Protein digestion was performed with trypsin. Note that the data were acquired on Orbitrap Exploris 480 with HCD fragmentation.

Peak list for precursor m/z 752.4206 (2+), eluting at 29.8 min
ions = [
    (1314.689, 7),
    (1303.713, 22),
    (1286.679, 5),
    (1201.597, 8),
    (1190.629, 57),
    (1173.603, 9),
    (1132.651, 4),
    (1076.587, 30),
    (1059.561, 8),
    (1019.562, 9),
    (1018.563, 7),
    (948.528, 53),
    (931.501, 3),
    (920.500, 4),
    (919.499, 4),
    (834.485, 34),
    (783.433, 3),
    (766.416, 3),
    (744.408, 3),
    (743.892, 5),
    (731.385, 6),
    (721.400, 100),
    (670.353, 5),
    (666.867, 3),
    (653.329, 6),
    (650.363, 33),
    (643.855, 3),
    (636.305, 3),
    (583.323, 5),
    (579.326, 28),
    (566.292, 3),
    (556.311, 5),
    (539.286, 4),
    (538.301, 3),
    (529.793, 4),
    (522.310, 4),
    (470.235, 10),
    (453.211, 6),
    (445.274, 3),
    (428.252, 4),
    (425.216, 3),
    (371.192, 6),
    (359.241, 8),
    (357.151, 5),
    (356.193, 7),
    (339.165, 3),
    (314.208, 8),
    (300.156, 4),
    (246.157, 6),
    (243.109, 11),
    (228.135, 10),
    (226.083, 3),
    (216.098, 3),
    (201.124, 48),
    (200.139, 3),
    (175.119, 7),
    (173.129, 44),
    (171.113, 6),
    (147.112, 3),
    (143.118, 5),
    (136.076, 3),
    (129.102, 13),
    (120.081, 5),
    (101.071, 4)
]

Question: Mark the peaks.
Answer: y_1 (175.119) | y_2 (246.157) | y_3 (359.241) | y_4 (522.310) | y_5 (579.326) | y_6 (650.363) | y_7 (721.400) | y_8 (834.485) | y_9 (948.528) | y_10 (1076.587) | y_11 (1190.629) | y_12 (1303.713) | b_2 (201.124) | b_3 (314.208) | b_4 (428.252) | b_5 (556.311) | b_6 (670.353) | b_7 (783.433) | y_9-NH3 (931.501) | y_10-NH3 (1059.561) | y_11-NH3 (1173.603) | y_12-NH3 (1286.679) | b_5-H2O (538.301) | b_5-NH3 (539.286) | b_6-NH3 (653.329) | b_7-NH3 (766.416) | a_2 (173.129) | int IN-CO (200.139) | int IN (228.135) | int NQ (243.109) | int INQ (356.193) | int NQN (357.151) | int INQN (470.235) | Imm-Q (101.071) | Imm-Y (136.076)

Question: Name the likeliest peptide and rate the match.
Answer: TVINQNIAAGYLAR
ID confidence: 0.99
Other contenders: n/a

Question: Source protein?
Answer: RagB/SusD domain-containing protein (Celly_0664, F0RB97, Cellulophaga lytica), residues 232 to 245.

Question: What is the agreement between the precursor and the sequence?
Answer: Calculation gives m/z 752.4175, hence an error of +4.1 ppm.